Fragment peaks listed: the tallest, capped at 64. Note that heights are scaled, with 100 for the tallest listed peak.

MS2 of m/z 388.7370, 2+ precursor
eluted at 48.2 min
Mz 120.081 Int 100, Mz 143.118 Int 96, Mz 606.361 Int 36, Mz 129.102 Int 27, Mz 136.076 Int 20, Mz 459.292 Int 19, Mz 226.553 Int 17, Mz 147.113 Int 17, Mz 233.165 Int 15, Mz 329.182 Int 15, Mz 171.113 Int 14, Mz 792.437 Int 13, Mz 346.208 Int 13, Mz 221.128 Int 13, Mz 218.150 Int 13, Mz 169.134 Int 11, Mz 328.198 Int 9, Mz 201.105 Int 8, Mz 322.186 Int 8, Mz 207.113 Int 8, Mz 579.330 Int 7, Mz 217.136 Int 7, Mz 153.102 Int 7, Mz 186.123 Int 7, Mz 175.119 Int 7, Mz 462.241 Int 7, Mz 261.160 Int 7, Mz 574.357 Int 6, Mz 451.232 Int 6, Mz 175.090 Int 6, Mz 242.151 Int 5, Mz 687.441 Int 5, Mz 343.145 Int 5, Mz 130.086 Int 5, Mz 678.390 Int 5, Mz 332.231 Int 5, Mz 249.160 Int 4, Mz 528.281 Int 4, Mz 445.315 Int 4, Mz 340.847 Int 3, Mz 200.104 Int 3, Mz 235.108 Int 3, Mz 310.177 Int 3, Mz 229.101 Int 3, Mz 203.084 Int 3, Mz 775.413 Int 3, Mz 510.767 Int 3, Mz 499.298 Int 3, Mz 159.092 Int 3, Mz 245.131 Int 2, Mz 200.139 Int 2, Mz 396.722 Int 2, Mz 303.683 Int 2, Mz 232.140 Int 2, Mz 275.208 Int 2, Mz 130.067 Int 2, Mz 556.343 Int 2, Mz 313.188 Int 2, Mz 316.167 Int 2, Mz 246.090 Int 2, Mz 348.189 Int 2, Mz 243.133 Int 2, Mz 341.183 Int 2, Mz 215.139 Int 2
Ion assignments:
y1 +K: 147.113
y2 +A: 218.150
y3 +Q: 346.208
y4 +L: 459.292
y5 +F: 606.361
y5^2+: 303.683
b2 +GL: 171.113
y1-18: 129.102
y1-17: 130.086
y2-18: 200.139
y3-18: 328.198
y3-17: 329.182
b2-18: 153.102
a2: 143.118
int QA: 200.104
int LF-28: 233.165
int LQ: 242.151
int LF: 261.160
int LQA: 313.188
Imm-F: 120.081
Shortlist:
  GLFLQAK - 99%
Molecular formula: C37H61N9O9 | Calculated mass: 775.4592 Da | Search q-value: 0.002 | Taxon: Fervidobacterium pennivorans

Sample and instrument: The sample was taken from Fervidobacterium pennivorans DSM 9078. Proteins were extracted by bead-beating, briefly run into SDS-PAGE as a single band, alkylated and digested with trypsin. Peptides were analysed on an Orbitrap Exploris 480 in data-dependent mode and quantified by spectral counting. The sample: strain: DSM 9078; genome: CP003260. Cleaved with trypsin. The peptides were measured on Orbitrap Exploris 480.